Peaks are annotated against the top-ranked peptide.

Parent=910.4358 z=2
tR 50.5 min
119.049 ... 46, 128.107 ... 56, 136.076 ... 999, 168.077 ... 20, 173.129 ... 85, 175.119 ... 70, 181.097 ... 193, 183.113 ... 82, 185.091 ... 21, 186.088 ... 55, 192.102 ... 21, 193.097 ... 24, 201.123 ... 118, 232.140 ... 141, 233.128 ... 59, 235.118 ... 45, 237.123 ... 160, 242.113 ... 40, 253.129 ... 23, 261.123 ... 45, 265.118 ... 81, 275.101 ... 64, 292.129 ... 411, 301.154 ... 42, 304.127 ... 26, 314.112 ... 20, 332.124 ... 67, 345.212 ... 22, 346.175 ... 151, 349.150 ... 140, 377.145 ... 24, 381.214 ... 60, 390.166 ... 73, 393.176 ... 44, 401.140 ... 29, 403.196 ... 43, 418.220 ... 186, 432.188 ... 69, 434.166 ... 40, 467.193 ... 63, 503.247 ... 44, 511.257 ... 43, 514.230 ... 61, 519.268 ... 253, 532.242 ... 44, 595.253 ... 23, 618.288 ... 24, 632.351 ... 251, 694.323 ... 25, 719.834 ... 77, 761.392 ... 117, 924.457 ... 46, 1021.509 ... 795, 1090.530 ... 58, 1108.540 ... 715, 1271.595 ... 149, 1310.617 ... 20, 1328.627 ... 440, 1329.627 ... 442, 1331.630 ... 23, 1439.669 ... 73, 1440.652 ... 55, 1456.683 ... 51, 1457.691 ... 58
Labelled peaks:
175.119,y1
232.140,y2
418.220,y3
519.268,y4
632.351,y5
761.392,y6
924.457,y7
1021.509,y8
511.257,y8^2
1108.540,y9
1271.595,y10
1328.627,y11
1456.683,y12
201.123,b2
1090.530,y9-H2O
1310.617,y11-H2O
1439.669,y12-NH3
719.834,y12-H2O^2
183.113,b2-H2O
346.175,b3-H2O
532.242,b5-NH3
694.323,b6-H2O
173.129,a2
185.091,int(SP)
186.088,int(QG)
233.128,int(PY-CO)
237.123,int(TY-CO)
261.123,int(PY)
265.118,int(TY)
292.129,int(YQ)
349.150,int(YQG)
390.166,int(PYQ[Deamidated])
393.176,int(TYQ)
503.247,int(PYQ[Deamidated]L)
136.076,imm(Y)
1329.627,y11 iso1
1457.691,y12 iso1
Possible identities:
1. VTYQGYSPYQ[Deamidated]LTWGR [very high, 99%]
Mods: deamidation on Q10
Formula: C85H118N20O25
Theoretical neutral mass: 1818.8577 Da
Precursor mass error: -0.4 ppm
Cleavages seen: 13 of 14
From protein: NF-kappa-B inhibitor alpha (NFKBIA, P25963)
Protein's organism: Homo sapiens
Measured neutral mass: 1818.857 Da

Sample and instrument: Biological source: Homo sapiens. Digestion: trypsin. How were the ions fragmented? By HCD.